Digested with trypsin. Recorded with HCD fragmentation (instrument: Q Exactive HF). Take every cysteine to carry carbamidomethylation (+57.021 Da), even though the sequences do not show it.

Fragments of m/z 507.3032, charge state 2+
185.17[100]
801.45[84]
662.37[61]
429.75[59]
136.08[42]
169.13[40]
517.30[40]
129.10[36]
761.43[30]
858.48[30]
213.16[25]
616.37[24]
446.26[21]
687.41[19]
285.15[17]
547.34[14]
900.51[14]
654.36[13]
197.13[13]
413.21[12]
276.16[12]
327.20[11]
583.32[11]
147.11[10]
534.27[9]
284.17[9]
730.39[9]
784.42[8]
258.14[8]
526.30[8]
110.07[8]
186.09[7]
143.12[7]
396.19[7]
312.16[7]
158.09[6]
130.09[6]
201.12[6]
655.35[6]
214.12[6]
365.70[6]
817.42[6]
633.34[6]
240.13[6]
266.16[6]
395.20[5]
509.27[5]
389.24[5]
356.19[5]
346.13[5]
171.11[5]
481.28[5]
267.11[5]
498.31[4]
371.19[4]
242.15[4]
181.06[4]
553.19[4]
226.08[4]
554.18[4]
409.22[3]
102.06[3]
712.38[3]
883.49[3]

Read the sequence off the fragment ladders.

The precursor, m/z 507.3032 with charge state 2+, has neutral mass 1012.592 Da.

From the C-terminus, the y series, with water plus one proton (19.018) as its origin:
y1 147.11: +128.09 = K
y2 276.16: +129.05 = E
y3 389.24: +113.08 = L/I
y4 446.26: +57.02 = G
y5 517.30: +71.04 = A
y6 616.37: +99.07 = V
y7 687.41: +71.04 = A
y8 801.45: +114.04 = N
y9 900.51: +99.06 = V
Delta (MH+ - last y): 113.09 = L/I

With a proton (1.007) as the starting point, the b ladder from the N-terminus reads:
b2 213.16: +212.15 = a gap that fits L/I + V (order open)
b3 327.20: +114.04 = N

Spectrum assigned to IVNAVAGIEK (calc. 1012.592 Da). The mass differences alone cannot distinguish L from I.

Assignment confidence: 99%
Peak annotations: 102.06 = Imm-E; 129.10 = y1-H2O; 130.09 = y1-NH3; 143.12 = int. AV-CO; 147.11 = y1; 158.09 = int. NA-CO; 171.11 = int. AV; 185.17 = a2; 186.09 = int. NA; 213.16 = b2; 214.12 = int. VN; 242.15 = int. AVA; 258.14 = y2-H2O; 276.16 = y2; 285.15 = int. VNA; 327.20 = b3; 356.19 = int. NAVA; 371.19 = int. AGIE; 389.24 = y3; 446.26 = y4; 517.30 = y5; 616.37 = y6; 687.41 = y7; 784.42 = y8-NH3; 801.45 = y8; 883.49 = y9-NH3; 900.51 = y9
Probable second peptide in the scan: GVPVDMLRK [z=2] - 547.34 = y4; 662.37 = y5; 761.43 = y6; 858.48 = y7